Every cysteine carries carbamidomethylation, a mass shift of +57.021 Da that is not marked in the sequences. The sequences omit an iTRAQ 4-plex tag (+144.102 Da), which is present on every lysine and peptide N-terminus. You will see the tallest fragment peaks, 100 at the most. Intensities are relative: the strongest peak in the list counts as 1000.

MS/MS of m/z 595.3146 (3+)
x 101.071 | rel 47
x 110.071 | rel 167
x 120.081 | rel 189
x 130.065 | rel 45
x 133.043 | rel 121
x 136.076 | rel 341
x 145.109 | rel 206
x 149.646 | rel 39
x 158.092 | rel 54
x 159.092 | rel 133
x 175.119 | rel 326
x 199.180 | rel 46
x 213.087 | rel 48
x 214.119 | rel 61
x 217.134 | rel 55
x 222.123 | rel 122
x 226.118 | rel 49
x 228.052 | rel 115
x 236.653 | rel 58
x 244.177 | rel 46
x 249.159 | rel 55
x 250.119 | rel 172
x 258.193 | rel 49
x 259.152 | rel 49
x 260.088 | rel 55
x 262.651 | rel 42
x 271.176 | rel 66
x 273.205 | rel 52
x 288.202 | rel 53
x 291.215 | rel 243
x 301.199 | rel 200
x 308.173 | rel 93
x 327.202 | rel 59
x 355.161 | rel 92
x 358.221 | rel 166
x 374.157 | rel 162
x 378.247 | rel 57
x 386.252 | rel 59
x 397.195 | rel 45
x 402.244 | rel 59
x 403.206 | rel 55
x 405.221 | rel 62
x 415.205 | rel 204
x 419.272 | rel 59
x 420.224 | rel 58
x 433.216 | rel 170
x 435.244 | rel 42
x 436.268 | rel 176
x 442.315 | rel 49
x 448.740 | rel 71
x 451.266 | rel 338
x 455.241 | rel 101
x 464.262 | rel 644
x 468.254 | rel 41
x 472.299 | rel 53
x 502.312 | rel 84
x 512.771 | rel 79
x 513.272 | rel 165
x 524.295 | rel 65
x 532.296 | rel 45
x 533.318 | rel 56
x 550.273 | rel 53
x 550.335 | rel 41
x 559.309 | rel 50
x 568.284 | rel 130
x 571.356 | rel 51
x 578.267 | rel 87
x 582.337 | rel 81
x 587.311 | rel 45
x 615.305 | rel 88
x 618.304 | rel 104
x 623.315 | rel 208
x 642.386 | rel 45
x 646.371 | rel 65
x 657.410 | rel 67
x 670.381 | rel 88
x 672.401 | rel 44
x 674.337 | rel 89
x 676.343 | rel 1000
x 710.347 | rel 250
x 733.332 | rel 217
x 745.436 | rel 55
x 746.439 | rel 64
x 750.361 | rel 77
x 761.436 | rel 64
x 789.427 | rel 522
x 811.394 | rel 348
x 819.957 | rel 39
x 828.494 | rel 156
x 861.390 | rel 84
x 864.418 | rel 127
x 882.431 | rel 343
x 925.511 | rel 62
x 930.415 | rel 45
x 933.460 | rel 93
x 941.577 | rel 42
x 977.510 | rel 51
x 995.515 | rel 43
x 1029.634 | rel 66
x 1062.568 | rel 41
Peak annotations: 175.119: y1, 288.202: y2, 451.266: y3, 623.315: y5, 710.347: y6, 811.394: y7, 882.431: y8, 995.515: y9, 301.199: b2, 464.262: b3, 676.343: b5, 789.427: b6, 158.092: y1-NH3, 271.176: y2-NH3, 397.195: y7-H2O++, 864.418: y8-H2O, 977.510: y9-H2O, 273.205: a2, 436.268: a3, 761.436: a6, 213.087: int. PD, 260.088: int. SGD, 136.076: Imm-Y, 145.109: intact tag
Matches: {"GVYPDLLATSGDYLR": 0.99}
Calculated mass: 1782.9274 Da; Explained intensity: 47%; Cleavages seen: 11 of 14; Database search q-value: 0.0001; Protein match: DDB1- and CUL4-associated factor 7 (Dcaf7, P61963); Protein positions: 82-96; Measured neutral mass: 1782.922 Da

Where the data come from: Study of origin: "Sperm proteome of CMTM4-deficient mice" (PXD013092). The material is from Mus musculus. Experimental condition: material: sperm; itraq mix: Cmtm4 knockout and wild type. Digestion: trypsin. The instrument used was Q Exactive.